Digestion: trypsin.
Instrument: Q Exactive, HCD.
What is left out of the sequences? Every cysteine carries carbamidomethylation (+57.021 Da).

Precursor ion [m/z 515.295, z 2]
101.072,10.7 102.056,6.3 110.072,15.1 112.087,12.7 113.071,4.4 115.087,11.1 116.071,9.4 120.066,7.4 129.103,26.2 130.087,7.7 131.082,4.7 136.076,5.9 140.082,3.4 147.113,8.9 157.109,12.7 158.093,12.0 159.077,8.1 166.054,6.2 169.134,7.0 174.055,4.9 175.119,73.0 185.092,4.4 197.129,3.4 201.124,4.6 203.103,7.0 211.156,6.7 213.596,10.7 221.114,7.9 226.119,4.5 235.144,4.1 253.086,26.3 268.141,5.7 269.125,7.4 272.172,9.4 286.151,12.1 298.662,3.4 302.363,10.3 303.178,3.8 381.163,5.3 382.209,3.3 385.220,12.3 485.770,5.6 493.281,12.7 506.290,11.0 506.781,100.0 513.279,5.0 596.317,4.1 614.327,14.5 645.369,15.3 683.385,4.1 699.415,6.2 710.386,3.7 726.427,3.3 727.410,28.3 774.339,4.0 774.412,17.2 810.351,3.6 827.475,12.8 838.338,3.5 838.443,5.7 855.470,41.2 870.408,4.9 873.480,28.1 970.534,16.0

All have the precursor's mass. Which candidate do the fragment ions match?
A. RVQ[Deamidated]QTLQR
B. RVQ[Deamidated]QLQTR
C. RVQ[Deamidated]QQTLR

(A)
Matched b and y ions by option: 10 for A, 7 for B and 7 for C.

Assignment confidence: 99%
Labelled peaks:
101.072	imm(Q)
112.087	imm(R-NH3)
157.109	y1-H2O
158.093	y1-NH3
175.119	y1
286.151	y2-NH3
298.662	b5-H2O(2+)
303.178	y2
385.220	b3
506.290	precursor-H2O(2+)
506.781	precursor-NH3(2+)
513.279	b4
596.317	b5-H2O
614.327	b5
645.369	y5
699.415	a6
710.386	b6-NH3
727.410	b6
774.412	y6
827.475	a7
838.443	b7-NH3
855.470	b7
873.480	y7